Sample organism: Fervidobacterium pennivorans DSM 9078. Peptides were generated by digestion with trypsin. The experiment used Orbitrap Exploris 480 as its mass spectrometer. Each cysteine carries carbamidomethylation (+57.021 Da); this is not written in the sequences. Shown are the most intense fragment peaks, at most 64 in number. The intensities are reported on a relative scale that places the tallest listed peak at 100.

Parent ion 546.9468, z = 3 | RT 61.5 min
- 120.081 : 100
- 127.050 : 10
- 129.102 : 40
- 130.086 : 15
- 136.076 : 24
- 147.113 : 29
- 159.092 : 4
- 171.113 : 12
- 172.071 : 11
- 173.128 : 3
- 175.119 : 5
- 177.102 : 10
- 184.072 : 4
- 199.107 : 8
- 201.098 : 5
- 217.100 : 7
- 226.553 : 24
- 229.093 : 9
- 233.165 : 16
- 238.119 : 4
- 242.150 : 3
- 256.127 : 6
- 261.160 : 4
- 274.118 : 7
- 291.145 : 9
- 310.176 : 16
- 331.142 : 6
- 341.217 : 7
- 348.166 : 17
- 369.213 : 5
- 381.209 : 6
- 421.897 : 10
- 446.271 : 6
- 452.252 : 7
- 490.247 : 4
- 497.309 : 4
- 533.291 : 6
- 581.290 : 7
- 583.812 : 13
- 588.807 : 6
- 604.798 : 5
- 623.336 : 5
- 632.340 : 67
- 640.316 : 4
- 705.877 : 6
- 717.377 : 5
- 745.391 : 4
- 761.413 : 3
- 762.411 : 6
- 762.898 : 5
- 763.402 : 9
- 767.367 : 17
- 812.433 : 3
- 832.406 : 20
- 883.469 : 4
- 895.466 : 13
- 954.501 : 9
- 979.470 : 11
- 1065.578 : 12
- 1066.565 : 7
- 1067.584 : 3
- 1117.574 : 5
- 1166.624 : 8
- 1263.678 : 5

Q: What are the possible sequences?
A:
- GGGGFPTGLKWEAAYK (0.99)

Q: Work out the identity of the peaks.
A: imm. F = 120.081, y1-H2O = 129.102, y1-NH3 = 130.086, imm. Y = 136.076, y1 = 147.113, imm. W = 159.092, GL internal = 171.113, b3 = 172.071, PT internal = 199.107, a4 = 201.098, b4 = 229.093, PTG-H2O internal = 238.119, PTG internal = 256.127, y5 2+ = 291.145, y2 = 310.176, PTGL internal = 369.213, y3 = 381.209, y4 = 452.252, PTGLK internal = 497.309, y9 2+ = 533.291, y5 = 581.290, y10 2+ = 583.812, y11-H2O 2+ = 623.336, y11 2+ = 632.340, y12 2+ = 705.877, y14 2+ = 762.898, y14 2+ isotope = 763.402, y6 = 767.367, y7 = 895.466, y9 = 1065.578, y10 = 1166.624, y11 = 1263.678
Looks chimeric with: LFDNLDEVK, 2+, precursor 546.78. Ions: b2 = 261.160, y4 = 490.247, y6 = 717.377, y7 = 832.406, y8 = 979.470